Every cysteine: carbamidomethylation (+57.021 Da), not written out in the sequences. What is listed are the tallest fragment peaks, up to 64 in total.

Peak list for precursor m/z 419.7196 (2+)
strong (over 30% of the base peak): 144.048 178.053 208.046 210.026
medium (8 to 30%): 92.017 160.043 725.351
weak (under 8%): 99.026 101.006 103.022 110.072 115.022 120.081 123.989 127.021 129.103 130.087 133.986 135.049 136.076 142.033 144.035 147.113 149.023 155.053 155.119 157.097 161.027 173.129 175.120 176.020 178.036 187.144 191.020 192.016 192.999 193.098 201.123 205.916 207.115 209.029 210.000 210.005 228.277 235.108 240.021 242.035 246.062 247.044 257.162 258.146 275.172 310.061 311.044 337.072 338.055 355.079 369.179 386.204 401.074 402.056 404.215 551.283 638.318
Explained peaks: y1 (147.113); y2 (275.172); y3 (404.215); y4 (551.283); y5 (638.318); y6 (725.351); b2 (201.123); y1-H2O (129.103); y1-NH3 (130.087); y2-H2O (257.162); y2-NH3 (258.146); y3-H2O (386.204); a2 (173.129); imm. F (120.081)
Putative IDs:
1) LSSFEQK (very likely)
Molecular formula: C37H59N9O13; Calculated mass: 837.4232 Da; Precursor neutral mass: 837.425 Da

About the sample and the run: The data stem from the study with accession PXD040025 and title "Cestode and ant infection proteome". In terms of species, the sample is from Temnothorax nylanderi. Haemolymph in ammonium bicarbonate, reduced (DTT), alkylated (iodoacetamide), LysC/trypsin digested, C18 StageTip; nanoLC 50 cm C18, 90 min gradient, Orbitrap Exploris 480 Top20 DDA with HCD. The enzyme used for digestion was trypsin. Ions fragmented via HCD.